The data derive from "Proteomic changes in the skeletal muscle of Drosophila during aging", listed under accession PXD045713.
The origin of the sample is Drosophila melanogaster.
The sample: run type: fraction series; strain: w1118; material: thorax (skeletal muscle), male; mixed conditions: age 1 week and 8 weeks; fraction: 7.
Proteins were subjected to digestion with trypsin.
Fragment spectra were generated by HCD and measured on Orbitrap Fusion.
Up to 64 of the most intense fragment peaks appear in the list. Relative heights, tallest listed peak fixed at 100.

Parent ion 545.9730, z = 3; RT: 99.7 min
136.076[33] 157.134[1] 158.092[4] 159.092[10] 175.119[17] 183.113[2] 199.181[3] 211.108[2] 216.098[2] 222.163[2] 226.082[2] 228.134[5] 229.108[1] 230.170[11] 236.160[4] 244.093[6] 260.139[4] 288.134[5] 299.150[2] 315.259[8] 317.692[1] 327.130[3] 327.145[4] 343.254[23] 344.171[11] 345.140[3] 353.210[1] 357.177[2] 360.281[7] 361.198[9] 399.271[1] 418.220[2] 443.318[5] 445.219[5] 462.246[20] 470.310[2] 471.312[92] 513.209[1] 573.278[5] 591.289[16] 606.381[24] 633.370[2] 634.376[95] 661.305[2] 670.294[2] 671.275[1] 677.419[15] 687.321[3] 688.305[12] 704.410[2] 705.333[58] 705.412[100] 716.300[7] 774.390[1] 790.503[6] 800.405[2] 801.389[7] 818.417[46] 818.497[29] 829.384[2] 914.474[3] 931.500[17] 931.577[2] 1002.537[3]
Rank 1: [TMT6plex]-IQYAILNETWR 99%
Chemical formula: C73[13C]4H119N18[15N]O20
Bond coverage: 10 of 10
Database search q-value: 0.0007
Organism: Drosophila melanogaster
Residues whose order the peaks leave open: none
Peaks accounted for: imm Y = 136.076, y1-NH3 = 158.092, imm W = 159.092, y1 = 175.119, int NE-CO = 216.098, int NE-H2O = 226.082, int LN = 228.134, tag ion = 230.170, int NE = 244.093, int TW-CO = 260.139, int TW = 288.134, a1 = 315.259, int NET-H2O = 327.130, b1 = 343.254, y2-NH3 = 344.171, int NET = 345.140, int LNE = 357.177, y2 = 361.198, a2 = 443.318, y3-NH3 = 445.219, y3 = 462.246, b2 = 471.312, y4-H2O = 573.278, y4 = 591.289, a3 = 606.381, b3 = 634.376, a4 = 677.419, y5-H2O = 687.321, y5-NH3 = 688.305, y5 = 705.333, b4 = 705.412, a5 = 790.503, y6-H2O = 800.405, y6-NH3 = 801.389, y6 = 818.417, b5 = 818.497, y7-NH3 = 914.474, y7 = 931.500, b6 = 931.577, y8 = 1002.537